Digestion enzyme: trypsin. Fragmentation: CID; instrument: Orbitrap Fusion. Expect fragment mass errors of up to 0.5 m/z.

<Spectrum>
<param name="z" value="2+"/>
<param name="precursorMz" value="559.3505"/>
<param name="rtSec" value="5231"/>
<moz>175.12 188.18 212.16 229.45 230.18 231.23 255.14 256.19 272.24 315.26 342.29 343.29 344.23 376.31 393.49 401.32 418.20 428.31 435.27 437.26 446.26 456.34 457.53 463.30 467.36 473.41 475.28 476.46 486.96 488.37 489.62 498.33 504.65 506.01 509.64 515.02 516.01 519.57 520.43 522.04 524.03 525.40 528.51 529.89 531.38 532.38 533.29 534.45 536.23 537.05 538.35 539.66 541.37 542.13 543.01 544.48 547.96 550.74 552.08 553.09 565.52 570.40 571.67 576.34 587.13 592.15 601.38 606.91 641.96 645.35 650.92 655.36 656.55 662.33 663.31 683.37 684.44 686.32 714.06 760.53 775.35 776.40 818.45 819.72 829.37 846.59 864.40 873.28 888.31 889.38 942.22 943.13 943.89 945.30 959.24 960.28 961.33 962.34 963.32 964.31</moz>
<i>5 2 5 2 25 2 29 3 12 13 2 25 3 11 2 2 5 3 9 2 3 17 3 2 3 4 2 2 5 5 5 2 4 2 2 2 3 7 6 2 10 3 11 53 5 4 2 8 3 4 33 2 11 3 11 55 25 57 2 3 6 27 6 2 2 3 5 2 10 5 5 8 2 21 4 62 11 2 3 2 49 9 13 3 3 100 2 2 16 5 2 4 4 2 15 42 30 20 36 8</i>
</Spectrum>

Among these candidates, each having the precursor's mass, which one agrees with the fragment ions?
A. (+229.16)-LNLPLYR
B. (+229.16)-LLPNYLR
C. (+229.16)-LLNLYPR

C: (+229.16)-LLNLYPR.

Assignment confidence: almost certain, 99%
Peak assignments:
ion	m/z
y1	175.12
y2-NH3	255.14
y2	272.24
a1	315.26
b1	343.29
y3-NH3	418.20
a2	428.31
y3	435.27
b2	456.34
b2 13C	457.53
y4-NH3	531.38
prec-H2O++	550.74
b3	570.40
y5-NH3	645.35
y5	662.33
y5 13C	663.31
b4	683.37
b4 13C	684.44
y6	775.35
y6 13C	776.40
b5	846.59